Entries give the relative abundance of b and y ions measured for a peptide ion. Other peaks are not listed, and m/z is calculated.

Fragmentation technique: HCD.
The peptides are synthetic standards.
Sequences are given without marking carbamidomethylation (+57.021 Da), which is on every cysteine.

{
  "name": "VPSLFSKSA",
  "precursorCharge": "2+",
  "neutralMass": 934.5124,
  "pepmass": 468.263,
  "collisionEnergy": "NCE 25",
  "mz_values": [177.09, 197.13, 284.16, 305.18, 392.21, 397.24, 418.73, 423.74, 539.28, 544.31, 652.37, 739.40, 759.44, 836.45],
  "intensity_values": [50, 90, 20, 10, 40, 20, 999, 20, 120, 10, 50, 200, 40, 110],
  "ion": ["y2", "b2", "b3", "y3", "y4", "b4", "y8(2+)", "b8(2+)", "y5", "b5", "y6", "y7", "b7", "y8"]
}

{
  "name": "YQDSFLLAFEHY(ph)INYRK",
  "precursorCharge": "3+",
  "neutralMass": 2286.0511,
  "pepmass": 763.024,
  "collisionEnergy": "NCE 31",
  "mz_values": [292.13, 407.16, 537.25, 580.32, 675.31, 710.82, 767.37, 823.91, 897.44, 936.43, 940.96, 998.47, 1073.49, 1202.54, 1349.60, 1420.64],
  "intensity_values": [370, 110, 90, 70, 150, 310, 340, 330, 130, 130, 420, 999, 190, 110, 120, 130],
  "ion": ["b2", "b3", "y7(2+)", "y4", "y9(2+)", "y10(2+)", "y11(2+)", "y12(2+)", "y13(2+)", "y6", "y14(2+)", "y15(2+)", "y7", "y8", "y9", "y10"]
}

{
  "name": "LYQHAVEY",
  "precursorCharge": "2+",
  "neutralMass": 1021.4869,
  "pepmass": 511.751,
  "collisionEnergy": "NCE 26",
  "mz_values": [182.08, 277.15, 307.16, 311.12, 356.69, 405.21, 421.21, 455.21, 542.27, 613.31, 618.29, 712.38, 746.35, 841.42, 909.41],
  "intensity_values": [979, 100, 40, 130, 50, 30, 210, 20, 90, 420, 60, 779, 180, 999, 200],
  "ion": ["y1", "b2", "b5(2+)", "y2", "b6(2+)", "b3", "b7(2+)", "y7(2+)", "b4", "b5", "y5", "b6", "y6", "b7", "y7"]
}

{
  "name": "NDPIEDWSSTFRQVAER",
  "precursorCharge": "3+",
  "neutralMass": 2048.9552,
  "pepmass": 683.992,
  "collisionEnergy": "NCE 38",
  "mz_values": [175.12, 230.08, 304.16, 327.13, 375.20, 379.72, 453.25, 474.27, 503.78, 547.29, 590.81, 602.33, 683.85, 741.36, 805.88, 862.42, 910.95],
  "intensity_values": [450, 190, 30, 130, 80, 20, 20, 50, 20, 60, 170, 110, 999, 410, 889, 490, 420],
  "ion": ["y1", "b2", "y2", "b3", "y3", "y6(2+)", "y7(2+)", "y4", "y8(2+)", "y9(2+)", "y10(2+)", "y5", "y11(2+)", "y12(2+)", "y13(2+)", "y14(2+)", "y15(2+)"]
}

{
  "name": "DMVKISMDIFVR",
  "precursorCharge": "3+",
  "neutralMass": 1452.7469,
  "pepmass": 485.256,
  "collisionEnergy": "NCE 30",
  "mz_values": [175.12, 247.07, 274.19, 346.14, 421.26, 534.34, 554.81, 587.32, 604.35, 649.37, 674.35, 780.41, 867.44, 920.42, 980.52],
  "intensity_values": [391, 217, 217, 43, 999, 391, 130, 130, 130, 478, 261, 87, 304, 217, 348],
  "ion": ["y1", "b2", "y2", "b3", "y3", "y4", "y9(2+)", "b5", "y10(2+)", "y5", "b6", "y6", "y7", "b8", "y8"]
}

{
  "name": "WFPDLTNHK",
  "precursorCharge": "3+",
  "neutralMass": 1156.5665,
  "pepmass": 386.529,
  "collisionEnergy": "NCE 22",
  "mz_values": [147.11, 250.13, 284.17, 306.68, 334.15, 364.19, 398.21, 412.72, 486.25, 499.26, 546.23, 612.35, 727.37, 824.43],
  "intensity_values": [31, 51, 31, 235, 112, 31, 102, 999, 398, 204, 20, 92, 122, 31],
  "ion": ["y1", "y4(2+)", "y2", "y5(2+)", "b2", "y6(2+)", "y3", "y7(2+)", "y8(2+)", "y4", "b4", "y5", "y6", "y7"]
}

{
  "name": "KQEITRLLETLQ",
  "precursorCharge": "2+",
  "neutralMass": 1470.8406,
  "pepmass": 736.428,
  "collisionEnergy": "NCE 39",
  "mz_values": [147.08, 257.16, 260.16, 378.72, 386.20, 435.26, 491.81, 499.29, 556.33, 600.34, 606.85, 663.39, 756.44, 869.52, 872.52, 973.57, 982.60, 1086.65, 1111.65, 1212.69, 1215.69, 1325.78, 1343.75],
  "intensity_values": [999, 314, 200, 200, 171, 228, 285, 57, 571, 57, 571, 114, 200, 143, 114, 314, 143, 342, 514, 285, 742, 171, 342],
  "ion": ["y1", "b2", "y2", "b6(2+)", "b3", "b7(2+)", "b8(2+)", "b4", "b9(2+)", "b5", "b10(2+)", "b11(2+)", "b6", "b7", "y7", "y8", "b8", "y9", "b9", "b10", "y10", "b11", "y11"]
}

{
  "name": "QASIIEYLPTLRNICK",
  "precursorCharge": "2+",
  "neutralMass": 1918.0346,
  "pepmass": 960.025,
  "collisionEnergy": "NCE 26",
  "mz_values": [147.11, 200.10, 287.14, 307.14, 400.22, 513.30, 690.37, 760.42, 805.41, 860.48, 918.49, 1001.56, 1114.64, 1277.70, 1406.75, 1519.83],
  "intensity_values": [29, 100, 57, 271, 143, 29, 57, 57, 43, 143, 57, 999, 271, 214, 228, 157],
  "ion": ["y1", "b2", "b3", "y2", "b4", "b5", "y5", "y12(2+)", "b7", "y14(2+)", "b8", "y8", "y9", "y10", "y11", "y12"]
}

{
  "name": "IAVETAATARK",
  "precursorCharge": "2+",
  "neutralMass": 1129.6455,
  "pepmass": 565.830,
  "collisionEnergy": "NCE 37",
  "mz_values": [147.11, 185.13, 284.20, 303.21, 359.71, 473.77, 475.30, 509.29, 546.34, 617.37, 718.42, 847.46, 946.53, 1017.57],
  "intensity_values": [160, 979, 100, 40, 40, 40, 160, 50, 440, 430, 879, 999, 480, 260],
  "ion": ["y1", "b2", "b3", "y2", "y7(2+)", "y9(2+)", "y4", "y10(2+)", "y5", "y6", "y7", "y8", "y9", "y10"]
}

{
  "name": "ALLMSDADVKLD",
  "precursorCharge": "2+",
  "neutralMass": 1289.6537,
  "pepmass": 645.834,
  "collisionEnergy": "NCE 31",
  "mz_values": [134.04, 185.13, 247.13, 298.21, 375.22, 429.25, 474.29, 497.23, 553.77, 589.32, 631.31, 660.36, 775.38, 817.38, 862.42, 916.44, 993.46, 1106.54],
  "intensity_values": [20, 999, 130, 909, 539, 60, 220, 30, 40, 100, 20, 180, 210, 40, 829, 40, 549, 320],
  "ion": ["y1", "b2", "y2", "b3", "y3", "b4", "y4", "y9(2+)", "y10(2+)", "y5", "b6", "y6", "y7", "b8", "y8", "b9", "y9", "y10"]
}

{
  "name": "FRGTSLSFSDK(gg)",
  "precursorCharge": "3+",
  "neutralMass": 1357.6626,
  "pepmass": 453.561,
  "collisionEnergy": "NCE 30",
  "mz_values": [131.08, 232.11, 261.16, 275.14, 304.18, 305.65, 331.68, 361.20, 375.20, 376.18, 448.73, 462.25, 463.21, 549.28, 610.28, 662.36, 697.32, 749.39, 896.46, 1098.52],
  "intensity_values": [10, 50, 999, 30, 40, 40, 20, 100, 90, 589, 10, 80, 739, 889, 190, 699, 150, 769, 100, 20],
  "ion": ["y1(2+)", "y3(2+)", "y1", "b5(2+)", "b2", "y4(2+)", "b6(2+)", "b3", "b7(2+)", "y2", "b8(2+)", "b4", "y3", "b5", "y4", "b6", "y5", "b7", "b8", "b10"]
}

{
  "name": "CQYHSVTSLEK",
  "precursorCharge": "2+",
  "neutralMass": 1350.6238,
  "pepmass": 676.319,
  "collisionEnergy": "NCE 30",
  "mz_values": [147.11, 276.16, 289.10, 389.24, 450.74, 452.16, 476.27, 482.20, 532.27, 577.32, 589.22, 763.42, 775.32, 876.37, 900.48, 963.40, 1063.54, 1076.48, 1205.53],
  "intensity_values": [739, 420, 999, 170, 200, 400, 270, 60, 220, 320, 230, 849, 190, 210, 949, 270, 769, 170, 250],
  "ion": ["y1", "y2", "b2", "y3", "y8(2+)", "b3", "y4", "b8(2+)", "y9(2+)", "y5", "b4", "y7", "b6", "b7", "y8", "b8", "y9", "b9", "b10"]
}